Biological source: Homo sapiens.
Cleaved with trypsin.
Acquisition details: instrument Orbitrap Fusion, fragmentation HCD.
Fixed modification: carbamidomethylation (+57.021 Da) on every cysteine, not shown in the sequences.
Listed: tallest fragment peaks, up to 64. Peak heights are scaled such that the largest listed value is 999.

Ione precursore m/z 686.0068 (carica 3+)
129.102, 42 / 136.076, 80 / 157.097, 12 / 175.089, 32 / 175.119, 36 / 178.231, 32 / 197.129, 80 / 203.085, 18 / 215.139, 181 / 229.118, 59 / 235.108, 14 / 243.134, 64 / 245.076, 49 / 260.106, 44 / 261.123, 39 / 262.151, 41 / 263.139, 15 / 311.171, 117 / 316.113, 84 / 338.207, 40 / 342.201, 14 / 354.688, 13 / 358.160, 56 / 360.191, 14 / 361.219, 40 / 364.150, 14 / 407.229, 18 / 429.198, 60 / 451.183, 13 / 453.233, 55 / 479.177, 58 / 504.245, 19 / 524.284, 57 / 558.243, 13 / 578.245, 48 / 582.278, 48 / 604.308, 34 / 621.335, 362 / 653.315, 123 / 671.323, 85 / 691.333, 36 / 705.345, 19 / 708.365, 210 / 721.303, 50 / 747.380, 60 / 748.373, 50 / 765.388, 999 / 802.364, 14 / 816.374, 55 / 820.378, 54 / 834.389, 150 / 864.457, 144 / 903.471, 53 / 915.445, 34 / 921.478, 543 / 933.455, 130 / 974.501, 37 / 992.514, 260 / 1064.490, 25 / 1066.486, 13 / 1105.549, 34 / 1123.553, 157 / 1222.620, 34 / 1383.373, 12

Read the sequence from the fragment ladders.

Since the precursor at m/z 686.0068 has charge 3+, its neutral mass is 2054.999 Da.

y-ion series, C-terminus onward, starting at 19.018 (water plus a proton):
y1 175.119: +156.101 = R
y2 262.151: +87.032 = S
y3 361.219: +99.068 = V
y4 524.284: +163.065 = Y
y5 621.335: +97.051 = P
y6 708.365: +87.030 = S
y7 765.388: +57.023 = G
y8 864.457: +99.069 = V
y9 921.478: +57.021 = G
y10 992.514: +71.036 = A
y11 1123.553: +131.039 = M
y12 1222.620: +99.067 = V
Step from the last y ion to MH+: 833.39 = a stretch of undetermined residues

Starting from a proton (1.007), the b series reads from the N-terminus:
b2 243.134: +242.127 = maybe E + L/I, or K + N; order not shown
b? 671.323: +428.189 = a stretch of undetermined residues
b? 834.389: +163.066 = Y
b? 933.455: +99.066 = V
b? 1064.490: +131.035 = M

Putting the steps together: (242.127 Da)(428.189 Da)YVMAGVGSPYVSR. This is not a full sequence.

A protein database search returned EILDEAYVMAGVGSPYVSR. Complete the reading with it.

- EI: calculated 242.127, observed 242.127
- LDEA: calculated 428.191, observed 428.189
Its calculated mass is 2054.998 Da, and the precursor gives 2054.999.

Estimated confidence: secure
Assigned peaks:
- internal-GV-28, 129.102
- imm. Y, 136.076
- internal-GV, 157.097
- internal-MA-28, 175.089
- y(1), 175.119
- internal-MA, 203.085
- a(2), 215.139
- internal-LD, 229.118
- internal-AY, 235.108
- b(2), 243.134
- internal-DE, 245.076
- internal-MAG, 260.106
- internal-PY, 261.123
- y(2), 262.151
- internal-YV, 263.139
- y(5)(2+), 311.171
- internal-DEA, 316.113
- b(3)-18, 338.207
- internal-ILD, 342.201
- y(6)(2+), 354.688
- internal-LDE, 358.160
- internal-PYV, 360.191
- y(3), 361.219
- internal-EAY, 364.150
- internal-LDEA, 429.198
- b(4)-18, 453.233
- internal-DEAY, 479.177
- y(4), 524.284
- b(5)-18, 582.278
- y(5)-17, 604.308
- y(5), 621.335
- b(6)-18, 653.315
- b(6), 671.323
- y(6)-17, 691.333
- y(6), 708.365
- y(7)-18, 747.380
- y(7), 765.388
- b(7)-18, 816.374
- b(7), 834.389
- y(8), 864.457
- y(9)-18, 903.471
- b(8)-18, 915.445
- y(9), 921.478
- b(8), 933.455
- y(10)-18, 974.501
- y(10), 992.514
- b(9), 1064.490
- y(11)-18, 1105.549
- y(11), 1123.553
- y(12), 1222.620